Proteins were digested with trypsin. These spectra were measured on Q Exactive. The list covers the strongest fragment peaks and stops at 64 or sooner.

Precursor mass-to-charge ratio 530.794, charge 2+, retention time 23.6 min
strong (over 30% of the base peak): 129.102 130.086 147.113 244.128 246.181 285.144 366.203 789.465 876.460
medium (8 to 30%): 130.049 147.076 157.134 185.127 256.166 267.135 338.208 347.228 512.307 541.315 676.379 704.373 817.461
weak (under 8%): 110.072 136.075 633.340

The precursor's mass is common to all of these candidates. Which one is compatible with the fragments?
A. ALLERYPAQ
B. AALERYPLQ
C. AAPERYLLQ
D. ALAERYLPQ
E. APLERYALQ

Select D (ALAERYLPQ). b and y ions with a match: 3 for A, 5 for B, 1 for C, 9 for D and 1 for E.

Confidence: 99%
Peak identities: y1-NH3 (130.05), imm Y (136.08), y1 (147.08), a2 (157.13), b2 (185.13), y2 (244.13), b3 (256.17), b5 (541.32), y5 (676.38), b6 (704.37), a7 (789.47), b7 (817.46), y7 (876.46)